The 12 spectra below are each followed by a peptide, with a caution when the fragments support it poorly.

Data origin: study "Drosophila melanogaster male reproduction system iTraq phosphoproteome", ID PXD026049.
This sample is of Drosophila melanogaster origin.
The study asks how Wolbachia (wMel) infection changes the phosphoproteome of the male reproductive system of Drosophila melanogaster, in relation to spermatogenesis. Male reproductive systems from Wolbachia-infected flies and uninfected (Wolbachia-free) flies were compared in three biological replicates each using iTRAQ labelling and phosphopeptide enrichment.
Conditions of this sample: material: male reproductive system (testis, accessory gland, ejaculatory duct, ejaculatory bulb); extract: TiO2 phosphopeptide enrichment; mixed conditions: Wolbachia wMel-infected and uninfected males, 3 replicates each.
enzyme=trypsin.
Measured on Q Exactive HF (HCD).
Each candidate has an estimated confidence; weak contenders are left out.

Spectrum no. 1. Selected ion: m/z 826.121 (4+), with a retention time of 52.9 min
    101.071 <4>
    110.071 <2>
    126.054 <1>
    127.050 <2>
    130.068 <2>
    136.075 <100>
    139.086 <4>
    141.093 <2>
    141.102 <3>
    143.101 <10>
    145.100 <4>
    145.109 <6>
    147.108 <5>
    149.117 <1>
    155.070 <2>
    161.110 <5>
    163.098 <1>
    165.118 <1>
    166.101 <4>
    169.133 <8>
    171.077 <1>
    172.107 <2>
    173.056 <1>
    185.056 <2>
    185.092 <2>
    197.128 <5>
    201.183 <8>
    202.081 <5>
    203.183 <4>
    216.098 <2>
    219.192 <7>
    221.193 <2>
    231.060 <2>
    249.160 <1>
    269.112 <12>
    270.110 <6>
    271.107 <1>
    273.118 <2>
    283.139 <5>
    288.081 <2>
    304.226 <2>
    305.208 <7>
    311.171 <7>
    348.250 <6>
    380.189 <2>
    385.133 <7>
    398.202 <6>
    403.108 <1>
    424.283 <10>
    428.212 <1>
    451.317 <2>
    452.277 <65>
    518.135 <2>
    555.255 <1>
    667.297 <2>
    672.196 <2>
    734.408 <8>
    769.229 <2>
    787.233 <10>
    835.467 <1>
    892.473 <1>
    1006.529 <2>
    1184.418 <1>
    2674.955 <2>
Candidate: [iTRAQ8plex]-FPGQTGNTSGSGNNLPVNSPGDN[Deamidated]GDDDLYS
Reliability: 0.30
Next best: [iTRAQ8plex]-FPGQTGNTSGSGNNLPVNSPGDNGDDDLYS isolated at M+1 0.15; [iTRAQ8plex]-FPGQTGNTSGSGNNLPVN[Deamidated]SPGDNGDDDLYS 0.05; [iTRAQ8plex]-FPGQTGNTSGSGN[Deamidated]NLPVNSPGDNGDDDLYS 0.05; something unlisted 0.45
Marked peaks, assuming the first: 101.07 [imm(Q)]; 136.08 [imm(Y)]; 169.13 [int. PV-CO]; 173.06 [int. GD]; 185.09 [int. SP]; 197.13 [int. PV]; 202.08 [int. NS]; 216.10 [int. NT]; 231.06 [int. DN[Deamidated]]; 269.11 [y2]; 273.12 [int. TGN]; 283.14 [int. PGQ]; 288.08 [int. GDN[Deamidated]]; 305.21 [intact tag]; 311.17 [int. PVN]; 385.13 [int. PGDN[Deamidated]]; 398.20 [int. PVNS]; 403.11 [int. DN[Deamidated]GD]; 424.28 [a1]; 452.28 [b1]; 734.41 [b4]; 835.47 [b5]; 892.47 [b6]; 1006.53 [b7]

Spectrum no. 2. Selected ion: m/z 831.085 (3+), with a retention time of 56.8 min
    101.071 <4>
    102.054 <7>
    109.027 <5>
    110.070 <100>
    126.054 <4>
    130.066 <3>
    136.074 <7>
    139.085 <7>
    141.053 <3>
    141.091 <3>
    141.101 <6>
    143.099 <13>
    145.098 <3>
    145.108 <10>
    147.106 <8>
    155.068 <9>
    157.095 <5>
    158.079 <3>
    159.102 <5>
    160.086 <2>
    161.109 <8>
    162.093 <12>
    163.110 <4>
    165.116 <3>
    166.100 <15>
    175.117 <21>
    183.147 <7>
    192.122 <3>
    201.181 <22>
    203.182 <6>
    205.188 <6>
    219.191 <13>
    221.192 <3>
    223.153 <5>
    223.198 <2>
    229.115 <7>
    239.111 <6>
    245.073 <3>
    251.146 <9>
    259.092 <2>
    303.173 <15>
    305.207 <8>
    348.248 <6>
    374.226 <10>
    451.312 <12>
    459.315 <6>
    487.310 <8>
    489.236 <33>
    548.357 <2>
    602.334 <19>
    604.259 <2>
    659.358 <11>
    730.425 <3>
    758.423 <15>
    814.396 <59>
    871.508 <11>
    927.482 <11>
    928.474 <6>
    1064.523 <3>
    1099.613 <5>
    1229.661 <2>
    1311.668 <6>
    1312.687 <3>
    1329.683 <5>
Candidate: [iTRAQ8plex]-S[Phospho]LN[Deamidated]GVIIDETHLPLDGEQR
Reliability: 0.85
Next best: something unlisted 0.15
Elemental formula: C97[13C]7H172N28[15N]O39P
Monoisotopic mass: 2490.2310 Da
Protein's organism: Drosophila melanogaster
Marked peaks: 101.07 [imm(Q)]; 102.05 [imm(E)]; 110.07 [imm(H)]; 157.10 [int. GV]; 175.12 [y1]; 223.15 [int. HL-CO]; 229.12 [int. LN[Deamidated]]; 239.11 [int. TH]; 245.07 [int. DE]; 251.15 [int. HL]; 303.17 [y2]; 305.21 [intact tag]; 487.31 [b2-H3PO4]; 489.24 [y4]; 602.33 [b3-H3PO4]; 604.26 [y5]; 659.36 [b4-H3PO4]; 758.42 [b5-H3PO4]; 814.40 [y7]; 871.51 [b6-H3PO4]; 927.48 [y8]; 1064.52 [y9]; 1099.61 [b8-H3PO4]

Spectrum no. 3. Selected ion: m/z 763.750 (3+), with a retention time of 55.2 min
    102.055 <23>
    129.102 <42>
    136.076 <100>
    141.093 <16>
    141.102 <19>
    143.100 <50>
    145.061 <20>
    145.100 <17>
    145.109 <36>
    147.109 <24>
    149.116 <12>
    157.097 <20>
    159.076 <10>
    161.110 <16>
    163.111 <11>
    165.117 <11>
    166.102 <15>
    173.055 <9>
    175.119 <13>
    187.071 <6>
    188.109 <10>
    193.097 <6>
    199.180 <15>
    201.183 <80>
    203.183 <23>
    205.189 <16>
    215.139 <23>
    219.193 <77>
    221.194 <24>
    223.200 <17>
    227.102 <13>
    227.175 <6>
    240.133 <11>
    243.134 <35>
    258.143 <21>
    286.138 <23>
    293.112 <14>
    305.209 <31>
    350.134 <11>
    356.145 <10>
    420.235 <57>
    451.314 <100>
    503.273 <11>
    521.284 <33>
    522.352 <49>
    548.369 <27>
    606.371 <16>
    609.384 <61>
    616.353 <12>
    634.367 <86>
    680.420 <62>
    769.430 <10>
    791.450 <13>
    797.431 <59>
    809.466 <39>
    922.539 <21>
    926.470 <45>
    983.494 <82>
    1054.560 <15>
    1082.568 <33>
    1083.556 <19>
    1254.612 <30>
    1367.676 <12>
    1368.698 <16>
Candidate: [iTRAQ8plex]-DTLYEGVN[Deamidated]GLLEASAK[iTRAQ8plex]
Reliability: 0.90
Next best: none close
Elemental formula: C87[13C]14H165N23[15N]2O34
Monoisotopic mass: 2288.2361 Da
Protein's organism: Drosophila melanogaster
Marked peaks: 102.06 [imm(E)]; 129.10 [int. GV-CO]; 136.08 [imm(Y)]; 145.06 [int. N[Deamidated]G-CO]; 157.10 [int. GV]; 159.08 [int. AS]; 173.06 [int. N[Deamidated]G]; 187.07 [int. EG]; 199.18 [int. LL-CO]; 215.14 [int. TL]; 227.18 [int. LL]; 243.13 [int. LE]; 286.14 [int. EGV]; 293.11 [int. YE]; 305.21 [intact tag]; 350.13 [int. YEG]; 420.24 [b1]; 451.31 [y1]; 503.27 [b2-H2O]; 521.28 [b2]; 522.35 [y2]; 606.37 [a3]; 609.38 [y3]; 616.35 [b3-H2O]; 634.37 [b3]; 680.42 [y4]; 769.43 [a4]; 791.45 [y5-H2O]; 797.43 [b4]; 809.47 [y5]; 922.54 [y6]; 926.47 [b5]; 983.49 [b6]; 1054.56 [a7]; 1082.57 [b7]; 1254.61 [b9]; 1367.68 [b10]

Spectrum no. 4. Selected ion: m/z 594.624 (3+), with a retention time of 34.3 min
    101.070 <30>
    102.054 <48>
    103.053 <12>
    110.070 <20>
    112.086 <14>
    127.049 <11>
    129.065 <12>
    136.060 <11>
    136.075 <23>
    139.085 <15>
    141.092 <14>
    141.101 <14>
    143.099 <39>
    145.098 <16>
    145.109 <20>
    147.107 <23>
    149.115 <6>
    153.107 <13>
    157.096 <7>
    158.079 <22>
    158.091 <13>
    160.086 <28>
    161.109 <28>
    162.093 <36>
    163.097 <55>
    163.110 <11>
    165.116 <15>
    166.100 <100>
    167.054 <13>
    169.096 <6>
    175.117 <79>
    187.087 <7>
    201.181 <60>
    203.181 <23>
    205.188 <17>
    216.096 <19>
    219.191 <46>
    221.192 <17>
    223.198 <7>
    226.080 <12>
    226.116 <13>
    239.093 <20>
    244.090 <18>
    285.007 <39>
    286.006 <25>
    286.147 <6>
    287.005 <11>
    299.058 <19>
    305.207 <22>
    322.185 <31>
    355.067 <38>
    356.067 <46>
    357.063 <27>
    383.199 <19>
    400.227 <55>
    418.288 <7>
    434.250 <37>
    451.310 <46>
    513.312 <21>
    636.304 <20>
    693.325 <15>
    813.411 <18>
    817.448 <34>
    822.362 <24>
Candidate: [iTRAQ8plex]-ESN[Deamidated]GEFGNELPQR
Reliability: 0.98
Next best: none close
Elemental formula: C68[13C]7H116N21[15N]O28
Monoisotopic mass: 1780.8535 Da
Marked peaks: 101.07 [imm(Q)]; 102.05 [imm(E)]; 112.09 [imm(R-NH3)]; 158.09 [y1-NH3]; 175.12 [y1]; 286.15 [y2-NH3]; 305.21 [intact tag]; 383.20 [y3-NH3]; 400.23 [y3]; 434.25 [b1]; 513.31 [y4]; 636.30 [b3]; 693.33 [b4]; 813.41 [y7]; 822.36 [b5]

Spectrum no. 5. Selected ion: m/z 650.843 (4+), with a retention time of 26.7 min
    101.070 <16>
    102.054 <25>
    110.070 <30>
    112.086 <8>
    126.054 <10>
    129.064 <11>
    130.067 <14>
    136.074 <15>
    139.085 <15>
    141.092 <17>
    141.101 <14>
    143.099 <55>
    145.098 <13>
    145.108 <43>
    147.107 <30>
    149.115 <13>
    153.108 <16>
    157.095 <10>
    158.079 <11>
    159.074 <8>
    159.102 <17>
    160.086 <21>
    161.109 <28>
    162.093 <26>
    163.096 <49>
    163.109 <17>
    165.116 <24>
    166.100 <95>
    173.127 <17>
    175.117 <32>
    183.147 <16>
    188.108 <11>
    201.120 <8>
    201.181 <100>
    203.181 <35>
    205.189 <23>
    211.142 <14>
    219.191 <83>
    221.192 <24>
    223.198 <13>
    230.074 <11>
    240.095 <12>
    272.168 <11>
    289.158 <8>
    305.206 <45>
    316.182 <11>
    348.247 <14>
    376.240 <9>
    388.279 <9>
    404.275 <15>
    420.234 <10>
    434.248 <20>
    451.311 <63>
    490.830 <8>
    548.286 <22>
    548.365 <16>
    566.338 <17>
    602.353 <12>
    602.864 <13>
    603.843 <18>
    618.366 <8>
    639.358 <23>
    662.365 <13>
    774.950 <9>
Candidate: [iTRAQ8plex]-ENPK[iTRAQ8plex]EAVEQDN[Deamidated]GNDK[iTRAQ8plex]
Reliability: 0.60
Next best: [iTRAQ8plex]-ENPK[iTRAQ8plex]EAVEQDNGNDK[iTRAQ8plex] isolated at M+1 0.15; [iTRAQ8plex]-ENPK[iTRAQ8plex]EAVEQDNGN[Deamidated]DK[iTRAQ8plex] 0.05; something unlisted 0.20
Marked peaks, assuming the first: 101.07 [imm(Q)]; 102.05 [imm(E)]; 305.21 [intact tag]; 434.25 [b1]; 451.31 [y1]; 548.29 [b2]; 566.34 [y2]; 603.84 [b5++]; 639.36 [b6++]; 662.37 [y3-H2O]

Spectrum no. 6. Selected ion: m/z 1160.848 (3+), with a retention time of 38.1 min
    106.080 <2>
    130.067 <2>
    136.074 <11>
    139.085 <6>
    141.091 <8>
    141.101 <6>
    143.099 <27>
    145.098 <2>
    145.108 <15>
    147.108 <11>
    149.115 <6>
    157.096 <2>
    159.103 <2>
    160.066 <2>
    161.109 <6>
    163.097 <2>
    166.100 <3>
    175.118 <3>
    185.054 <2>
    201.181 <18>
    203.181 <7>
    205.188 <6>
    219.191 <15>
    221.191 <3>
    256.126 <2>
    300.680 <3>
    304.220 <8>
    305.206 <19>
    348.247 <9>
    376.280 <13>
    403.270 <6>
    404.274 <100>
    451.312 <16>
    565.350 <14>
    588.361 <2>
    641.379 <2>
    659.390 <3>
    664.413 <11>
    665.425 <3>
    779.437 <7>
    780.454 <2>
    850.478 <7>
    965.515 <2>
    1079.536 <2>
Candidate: [iTRAQ8plex]-VPSAPDGGNYNEDDEDSNGYDN[Deamidated]ADVNK[iTRAQ8plex]
Reliability: 0.30
Next best: [iTRAQ8plex]-VPSAPDGGNYNEDDEDSN[Deamidated]GYDNADVNK[iTRAQ8plex] 0.15; [iTRAQ8plex]-VPSAPDGGNYNEDDEDSNGYDNADVNK[iTRAQ8plex] isolated at M+1 0.05; something unlisted 0.50
Marked peaks, assuming the first: 136.07 [imm(Y)]; 256.13 [int. PSA]; 305.21 [intact tag]; 376.28 [a1]; 404.27 [b1]; 451.31 [y1]; 565.35 [y2]; 588.36 [b3]; 641.38 [b4-H2O]; 659.39 [b4]; 664.41 [y3]; 779.44 [y4]; 850.48 [y5]; 965.52 [y6]

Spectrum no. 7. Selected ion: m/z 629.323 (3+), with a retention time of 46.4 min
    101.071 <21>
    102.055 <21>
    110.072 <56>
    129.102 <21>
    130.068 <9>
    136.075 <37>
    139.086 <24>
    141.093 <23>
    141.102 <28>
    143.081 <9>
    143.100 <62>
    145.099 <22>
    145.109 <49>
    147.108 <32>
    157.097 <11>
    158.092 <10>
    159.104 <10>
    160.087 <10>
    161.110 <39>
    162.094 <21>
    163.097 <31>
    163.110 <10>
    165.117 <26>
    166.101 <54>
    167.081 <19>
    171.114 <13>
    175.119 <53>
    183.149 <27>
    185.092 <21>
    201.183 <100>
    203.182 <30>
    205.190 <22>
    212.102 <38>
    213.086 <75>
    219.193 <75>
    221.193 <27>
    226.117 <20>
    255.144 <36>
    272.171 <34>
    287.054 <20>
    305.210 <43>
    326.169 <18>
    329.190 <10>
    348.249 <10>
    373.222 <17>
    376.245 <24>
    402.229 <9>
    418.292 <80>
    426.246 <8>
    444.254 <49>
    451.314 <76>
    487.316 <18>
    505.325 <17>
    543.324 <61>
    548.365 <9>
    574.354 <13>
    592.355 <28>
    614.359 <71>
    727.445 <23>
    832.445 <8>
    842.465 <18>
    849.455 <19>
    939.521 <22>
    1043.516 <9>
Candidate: [iTRAQ8plex]-LSSS[Phospho]STPDLAVATPR
Reliability: 0.40
Next best: [iTRAQ8plex]-LSSSS[Phospho]TPDLAVATPR 0.30; [iTRAQ8plex]-LSSSST[Phospho]PDLAVATPR 0.25
Protein's organism: Drosophila melanogaster
Marked peaks, assuming the first: 158.09 [y1-NH3]; 175.12 [y1]; 255.14 [y2-NH3]; 272.17 [y2]; 305.21 [intact tag]; 326.17 [int. PDL]; 373.22 [y3]; 418.29 [b1]; 426.25 [y4-H2O]; 444.25 [y4]; 487.32 [b2-H2O]; 505.33 [b2]; 543.32 [y5]; 574.35 [b3-H2O]; 592.36 [b3]; 614.36 [y6]; 727.45 [y7]; 842.47 [y8]; 849.46 [b6-H3PO4]; 939.52 [y9]

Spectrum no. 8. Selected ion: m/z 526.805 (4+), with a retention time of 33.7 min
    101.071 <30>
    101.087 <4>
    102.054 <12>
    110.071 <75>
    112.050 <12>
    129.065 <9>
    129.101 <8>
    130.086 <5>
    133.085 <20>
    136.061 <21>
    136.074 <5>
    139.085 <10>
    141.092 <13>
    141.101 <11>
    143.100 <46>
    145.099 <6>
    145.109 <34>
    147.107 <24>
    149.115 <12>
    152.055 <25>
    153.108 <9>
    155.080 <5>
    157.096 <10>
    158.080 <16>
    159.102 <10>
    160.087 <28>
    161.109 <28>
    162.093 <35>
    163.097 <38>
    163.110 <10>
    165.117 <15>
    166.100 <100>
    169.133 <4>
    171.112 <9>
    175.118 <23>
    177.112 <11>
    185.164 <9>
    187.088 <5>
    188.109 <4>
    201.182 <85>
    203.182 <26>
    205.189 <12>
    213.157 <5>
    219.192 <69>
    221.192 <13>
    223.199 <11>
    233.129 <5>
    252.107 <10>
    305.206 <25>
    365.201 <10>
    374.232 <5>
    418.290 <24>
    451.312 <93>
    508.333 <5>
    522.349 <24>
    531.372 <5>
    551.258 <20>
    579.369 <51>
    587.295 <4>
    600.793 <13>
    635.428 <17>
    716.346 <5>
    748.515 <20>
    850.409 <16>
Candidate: [iTRAQ8plex]-SQNTN[Deamidated]HNVIVIGAK[iTRAQ8plex]
Reliability: 0.40
Next best: [iTRAQ8plex]-SQN[Deamidated]TNHNVIVIGAK[iTRAQ8plex] 0.30; something unlisted 0.30
Marked peaks, assuming the first: 101.07 [imm(Q)]; 110.07 [imm(H)]; 305.21 [intact tag]; 451.31 [y1]; 522.35 [y2]; 551.26 [b7++]; 579.37 [y3]; 600.79 [b8++]; 850.41 [b5]

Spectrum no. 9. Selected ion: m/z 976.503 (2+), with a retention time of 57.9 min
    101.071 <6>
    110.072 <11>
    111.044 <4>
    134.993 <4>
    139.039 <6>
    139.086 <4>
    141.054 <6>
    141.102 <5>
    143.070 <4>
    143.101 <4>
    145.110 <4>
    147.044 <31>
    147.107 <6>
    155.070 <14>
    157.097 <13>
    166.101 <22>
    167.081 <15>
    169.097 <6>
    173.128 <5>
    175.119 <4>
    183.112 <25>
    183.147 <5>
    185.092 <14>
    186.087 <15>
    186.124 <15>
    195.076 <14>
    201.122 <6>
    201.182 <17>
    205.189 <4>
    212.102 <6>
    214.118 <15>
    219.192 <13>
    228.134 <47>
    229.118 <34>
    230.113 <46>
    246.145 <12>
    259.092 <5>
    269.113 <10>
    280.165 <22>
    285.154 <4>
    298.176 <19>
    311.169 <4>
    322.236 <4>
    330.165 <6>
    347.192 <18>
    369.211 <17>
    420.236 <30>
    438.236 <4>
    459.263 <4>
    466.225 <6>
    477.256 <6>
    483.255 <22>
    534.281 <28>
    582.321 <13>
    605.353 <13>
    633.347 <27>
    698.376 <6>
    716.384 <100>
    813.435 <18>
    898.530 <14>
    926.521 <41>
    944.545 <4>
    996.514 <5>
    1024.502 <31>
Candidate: [iTRAQ8plex]-DGGVT[Phospho]PLPSLANVTQV
Reliability: 0.99
Next best: none close
Elemental formula: C75[13C]7H139N21[15N]O30P
Monoisotopic mass: 1950.9970 Da
Protein's organism: Drosophila melanogaster
Specificity: one end was not made by the enzyme
Marked peaks: 101.07 [imm(Q)]; 214.12 [int. GGV]; 228.13 [y2-H2O]; 229.12 [y2-NH3]; 246.15 [y2]; 280.17 [int. LPS-H2O]; 285.15 [int. ANV]; 298.18 [int. LPS]; 330.17 [y3-NH3]; 347.19 [y3]; 369.21 [int. PSLA]; 420.24 [b1]; 477.26 [b2]; 483.26 [int. PSLAN]; 534.28 [b3]; 582.32 [int. PSLANV]; 605.35 [a4]; 633.35 [b4]; 716.38 [b5-H3PO4]; 813.44 [b6-H3PO4]; 926.52 [b7-H3PO4]; 1024.50 [b7]

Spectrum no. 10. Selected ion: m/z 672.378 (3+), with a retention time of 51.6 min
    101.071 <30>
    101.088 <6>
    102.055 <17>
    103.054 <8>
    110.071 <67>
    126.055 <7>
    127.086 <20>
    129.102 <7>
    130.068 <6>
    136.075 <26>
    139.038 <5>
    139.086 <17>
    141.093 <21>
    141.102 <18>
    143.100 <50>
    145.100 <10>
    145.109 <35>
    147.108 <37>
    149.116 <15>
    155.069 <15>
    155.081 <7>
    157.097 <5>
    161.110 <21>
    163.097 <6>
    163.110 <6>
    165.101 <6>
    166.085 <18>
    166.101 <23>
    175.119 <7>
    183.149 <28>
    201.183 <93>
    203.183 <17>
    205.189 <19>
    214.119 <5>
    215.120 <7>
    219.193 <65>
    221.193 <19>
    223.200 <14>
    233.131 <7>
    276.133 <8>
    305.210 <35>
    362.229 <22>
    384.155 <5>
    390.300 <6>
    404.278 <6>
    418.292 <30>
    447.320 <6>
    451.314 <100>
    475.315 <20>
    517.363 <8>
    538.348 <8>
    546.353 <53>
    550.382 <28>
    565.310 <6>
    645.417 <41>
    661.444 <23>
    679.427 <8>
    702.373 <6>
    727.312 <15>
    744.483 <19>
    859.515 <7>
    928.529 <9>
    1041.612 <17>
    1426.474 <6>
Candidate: [iTRAQ8plex]-GLAVVDN[Deamidated]SFQEVK[iTRAQ8plex]
Reliability: 0.55
Next best: [iTRAQ8plex]-GLAVVDNSFQEVK[iTRAQ8plex] isolated at M+1 0.25; [iTRAQ8plex]-GLAVVDNSFQ[Deamidated]EVK[iTRAQ8plex] 0.10
Protein's organism: Drosophila melanogaster
Marked peaks, assuming the first: 101.07 [imm(Q)]; 102.06 [imm(E)]; 305.21 [intact tag]; 362.23 [b1]; 447.32 [a2]; 451.31 [y1]; 475.32 [b2]; 546.35 [b3]; 550.38 [y2]; 645.42 [b4]; 679.43 [y3]; 744.48 [b5]; 859.52 [b6]

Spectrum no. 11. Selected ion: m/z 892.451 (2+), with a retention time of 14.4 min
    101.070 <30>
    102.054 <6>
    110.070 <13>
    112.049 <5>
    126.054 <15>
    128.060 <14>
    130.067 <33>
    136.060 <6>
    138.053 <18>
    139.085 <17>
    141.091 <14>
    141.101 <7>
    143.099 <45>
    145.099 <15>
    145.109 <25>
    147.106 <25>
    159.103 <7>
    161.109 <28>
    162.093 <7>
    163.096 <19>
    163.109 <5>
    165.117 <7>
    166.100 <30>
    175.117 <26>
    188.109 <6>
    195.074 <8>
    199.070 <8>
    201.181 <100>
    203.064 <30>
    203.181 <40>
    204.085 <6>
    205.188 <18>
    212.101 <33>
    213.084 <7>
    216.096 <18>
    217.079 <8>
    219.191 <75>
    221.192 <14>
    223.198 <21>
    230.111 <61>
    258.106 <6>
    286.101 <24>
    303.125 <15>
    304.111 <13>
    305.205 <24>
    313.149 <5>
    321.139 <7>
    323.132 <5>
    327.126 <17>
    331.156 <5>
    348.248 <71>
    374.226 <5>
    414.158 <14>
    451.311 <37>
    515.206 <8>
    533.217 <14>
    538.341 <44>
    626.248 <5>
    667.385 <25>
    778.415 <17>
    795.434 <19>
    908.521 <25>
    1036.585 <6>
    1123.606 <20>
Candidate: SDTQTQSQLQESK[iTRAQ8plex]
Reliability: 0.99
Next best: none close
Elemental formula: C65[13C]7H122N21[15N]O30
Monoisotopic mass: 1782.8902 Da
Protein's organism: Drosophila melanogaster
Marked peaks: 101.07 [imm(Q)]; 102.05 [imm(E)]; 203.06 [b2]; 286.10 [b3-H2O]; 304.11 [b3]; 313.15 [int. TQT-H2O]; 331.16 [int. TQT]; 414.16 [b4-H2O]; 451.31 [y1]; 515.21 [b5-H2O]; 533.22 [b5]; 538.34 [y2]; 667.39 [y3]; 778.42 [y4-NH3]; 795.43 [y4]; 908.52 [y5]; 1036.59 [y6]; 1123.61 [y7]

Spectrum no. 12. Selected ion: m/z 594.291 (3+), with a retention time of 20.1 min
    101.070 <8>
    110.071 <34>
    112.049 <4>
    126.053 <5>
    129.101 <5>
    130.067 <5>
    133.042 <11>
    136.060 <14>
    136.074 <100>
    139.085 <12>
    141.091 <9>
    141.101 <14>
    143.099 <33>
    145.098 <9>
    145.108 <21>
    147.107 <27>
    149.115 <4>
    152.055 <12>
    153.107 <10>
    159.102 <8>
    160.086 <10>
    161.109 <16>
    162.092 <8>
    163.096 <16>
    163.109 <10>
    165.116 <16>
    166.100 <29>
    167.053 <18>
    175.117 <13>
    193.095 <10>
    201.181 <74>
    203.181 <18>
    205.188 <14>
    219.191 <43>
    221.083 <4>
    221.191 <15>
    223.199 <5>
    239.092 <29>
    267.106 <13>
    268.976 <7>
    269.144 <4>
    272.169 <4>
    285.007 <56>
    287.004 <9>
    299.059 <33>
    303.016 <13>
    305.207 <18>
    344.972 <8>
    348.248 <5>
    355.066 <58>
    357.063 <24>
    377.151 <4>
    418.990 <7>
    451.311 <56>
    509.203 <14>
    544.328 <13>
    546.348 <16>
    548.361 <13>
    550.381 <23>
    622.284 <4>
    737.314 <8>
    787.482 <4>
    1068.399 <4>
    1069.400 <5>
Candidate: HEQNIDC[Carbamidomethyl]GGGYVK[iTRAQ8plex]
Reliability: 0.90
Next best: none close
Elemental formula: C68[13C]7H117N22[15N]O25S
Monoisotopic mass: 1779.8517 Da
Protein's organism: Drosophila melanogaster
Marked peaks: 101.07 [imm(Q)]; 110.07 [imm(H)]; 133.04 [imm(C(cam))]; 136.07 [imm(Y)]; 267.11 [b2]; 305.21 [intact tag]; 377.15 [b3-H2O]; 451.31 [y1]; 509.20 [b4]; 550.38 [y2]; 622.28 [b5]; 737.31 [b6]; 1068.40 [b10]; 1069.40 [b10 13C]